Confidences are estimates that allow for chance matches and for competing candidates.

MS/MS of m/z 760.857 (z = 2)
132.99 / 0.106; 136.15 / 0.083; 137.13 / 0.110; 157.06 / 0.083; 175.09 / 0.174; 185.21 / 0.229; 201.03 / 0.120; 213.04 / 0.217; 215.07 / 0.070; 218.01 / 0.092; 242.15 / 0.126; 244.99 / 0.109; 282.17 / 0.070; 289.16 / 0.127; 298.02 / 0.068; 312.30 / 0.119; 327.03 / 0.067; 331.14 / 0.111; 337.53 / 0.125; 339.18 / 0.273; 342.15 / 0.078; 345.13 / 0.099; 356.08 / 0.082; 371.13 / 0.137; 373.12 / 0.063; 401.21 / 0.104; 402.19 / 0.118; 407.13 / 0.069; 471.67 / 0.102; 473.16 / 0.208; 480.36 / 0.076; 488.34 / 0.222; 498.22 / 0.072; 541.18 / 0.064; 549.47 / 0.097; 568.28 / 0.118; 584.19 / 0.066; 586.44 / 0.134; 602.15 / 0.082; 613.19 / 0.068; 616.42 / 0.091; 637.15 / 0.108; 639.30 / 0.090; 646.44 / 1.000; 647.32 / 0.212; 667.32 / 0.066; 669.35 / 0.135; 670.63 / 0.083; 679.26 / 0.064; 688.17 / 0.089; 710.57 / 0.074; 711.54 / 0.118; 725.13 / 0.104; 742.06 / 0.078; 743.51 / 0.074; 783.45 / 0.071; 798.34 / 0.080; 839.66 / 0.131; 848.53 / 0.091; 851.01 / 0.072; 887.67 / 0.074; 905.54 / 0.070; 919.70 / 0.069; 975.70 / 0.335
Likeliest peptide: ELDEEGSDPPLPGR[+10.0083], 99%
Mods: a heavy SILAC label on R14; Formula: C57[13C]6H99N13[15N]4O26; Matched intensity: 30%; Backbone bonds with an ion: 7 of 13; From protein: Protein cholesin (CHLSN, Q9BRJ6); Residues: 169-182; Protein's organism: Homo sapiens; Order not fixed by the main ion series: E1-E5, S7-D8, P10-L11
Peak annotations:
- y1, 185.21
- a2, 215.07
- y2, 242.15
- y3, 339.18
- y5, 549.47
- b5, 616.42
- y6, 646.44
- y6 iso1, 647.32
- y7-H2O, 743.51
- y8, 848.53
- y9-H2O, 887.67
- y9, 905.54

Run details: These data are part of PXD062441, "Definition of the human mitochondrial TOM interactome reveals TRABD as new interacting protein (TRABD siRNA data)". Sample source (organism): Homo sapiens. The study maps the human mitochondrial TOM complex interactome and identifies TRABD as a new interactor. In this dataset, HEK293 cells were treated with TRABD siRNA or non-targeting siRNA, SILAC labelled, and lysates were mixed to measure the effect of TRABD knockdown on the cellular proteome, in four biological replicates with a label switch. SILAC-labelled HEK293 Flp-In T-REx cells, siRNA knockdown for 72 h, equal lysate amounts mixed, urea lysis, reduction/alkylation, tryptic in-solution digestion; Vanquish Neo UHPLC coupled to Orbitrap Ascend Tribrid. Recorded for this sample: strain: HEK293 Flp-In T-REx; material: whole cell lysate; medium: SILAC DMEM high glucose with 10% dialyzed FBS; time: 72 h after siRNA transfection; silac mix: TRABD siRNA versus non-targeting siRNA. Digest: trypsin. The measurements used Orbitrap Ascend as the mass spectrometer and HCD for fragmentation. Low-resolution MS/MS; allow 0.5 m/z on fragment masses.